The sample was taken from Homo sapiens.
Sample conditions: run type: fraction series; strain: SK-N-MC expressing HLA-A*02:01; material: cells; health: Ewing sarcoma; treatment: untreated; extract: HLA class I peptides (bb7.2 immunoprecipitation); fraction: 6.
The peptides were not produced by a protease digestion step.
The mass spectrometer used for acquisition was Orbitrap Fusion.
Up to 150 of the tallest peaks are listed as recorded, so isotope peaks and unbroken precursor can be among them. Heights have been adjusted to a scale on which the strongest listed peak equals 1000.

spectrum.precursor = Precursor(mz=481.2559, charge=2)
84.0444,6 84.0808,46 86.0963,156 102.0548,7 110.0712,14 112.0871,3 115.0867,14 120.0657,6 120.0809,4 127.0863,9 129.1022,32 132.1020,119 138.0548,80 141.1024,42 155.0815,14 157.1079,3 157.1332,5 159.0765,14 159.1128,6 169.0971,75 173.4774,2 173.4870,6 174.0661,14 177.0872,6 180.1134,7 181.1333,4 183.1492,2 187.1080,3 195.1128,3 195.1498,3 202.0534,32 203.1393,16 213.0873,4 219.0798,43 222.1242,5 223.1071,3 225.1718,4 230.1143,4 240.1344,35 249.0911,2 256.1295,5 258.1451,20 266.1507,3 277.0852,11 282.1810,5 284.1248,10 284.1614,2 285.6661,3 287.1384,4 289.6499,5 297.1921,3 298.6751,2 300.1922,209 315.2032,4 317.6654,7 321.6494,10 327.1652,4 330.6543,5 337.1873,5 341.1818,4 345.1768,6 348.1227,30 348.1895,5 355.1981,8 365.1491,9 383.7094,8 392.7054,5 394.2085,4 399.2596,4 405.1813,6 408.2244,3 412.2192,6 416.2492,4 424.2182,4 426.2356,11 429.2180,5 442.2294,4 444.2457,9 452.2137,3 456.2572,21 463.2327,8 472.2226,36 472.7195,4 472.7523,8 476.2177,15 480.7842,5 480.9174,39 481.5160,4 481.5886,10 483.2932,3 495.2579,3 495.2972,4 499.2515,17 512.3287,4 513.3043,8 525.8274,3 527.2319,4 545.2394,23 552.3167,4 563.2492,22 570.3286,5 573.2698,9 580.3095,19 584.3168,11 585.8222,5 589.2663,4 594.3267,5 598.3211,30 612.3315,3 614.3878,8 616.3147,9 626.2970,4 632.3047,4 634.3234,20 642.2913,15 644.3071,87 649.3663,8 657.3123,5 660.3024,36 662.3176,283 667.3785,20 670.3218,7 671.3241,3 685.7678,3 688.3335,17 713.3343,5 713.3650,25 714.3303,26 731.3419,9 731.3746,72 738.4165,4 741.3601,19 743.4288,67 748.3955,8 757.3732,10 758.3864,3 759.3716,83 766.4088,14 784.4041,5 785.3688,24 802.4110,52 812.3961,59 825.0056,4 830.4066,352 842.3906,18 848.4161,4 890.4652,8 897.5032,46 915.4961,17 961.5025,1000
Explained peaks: 132.1020 [y1 +I], 203.1393 [y2 +A], 300.1922 [y3 +P], 399.2596 [y4 +V], 614.3878 [y6 +KS], 743.4288 [y7 +E], 890.4652 [y8 +M[+15.9949]], 219.0798 [b2 +AM[+15.9949]], 348.1227 [b3 +E], 476.2177 [b4 +K], 563.2492 [b5 +S], 662.3176 [b6 +V], 759.3716 [b7 +P], 830.4066 [b8 +A], 282.1810 [y3-18], 155.0815 [b2-64], 284.1248 [b3-64], 412.2192 [b4-64], 499.2515 [b5-64], 545.2394 [b5-18], 598.3211 [b6-64], 644.3071 [b6-18], 741.3601 [b7-18], 766.4088 [b8-64], 812.3961 [b8-18], 634.3234 [a6], 731.3746 [a7], 802.4110 [a8], 961.5025 [precursor], 141.1024 [int(PA-28)], 159.1128 [int(SV-28)], 169.0971 [int(PA)], 187.1080 [int(SV)], 240.1344 [int(EK-18)], 249.0911 [int(M[+15.9949]E-28)], 258.1451 [int(EK)], 266.1507 [int(SVP-18)], 277.0852 [int(M[+15.9949]E)], 284.1614 [int(SVP)], 297.1921 [int(KSV-18)], 315.2032 [int(KSV)], 327.1652 [int(EKS-18)], 345.1768 [int(EKS)], 355.1981 [int(SVPA)], 405.1813 [int(M[+15.9949]EK)], 444.2457 [int(EKSV)], 84.0444 [immonium E-18], 84.0808 [immonium K-17], 86.0963 [immonium L/I], 102.0548 [immonium E]
Matches:
1. AM[+15.9949]EKSVPAI (99%)
Formula: C41H72N10O14S; Calculated mass: 960.4950 Da; Share of listed intensity explained: 76%; Source protein: Zinc finger and BTB domain-containing protein 40 (ZBTB40, Q9NUA8); Location: 633-641; Organism: Homo sapiens; Residues whose order the peaks leave open: none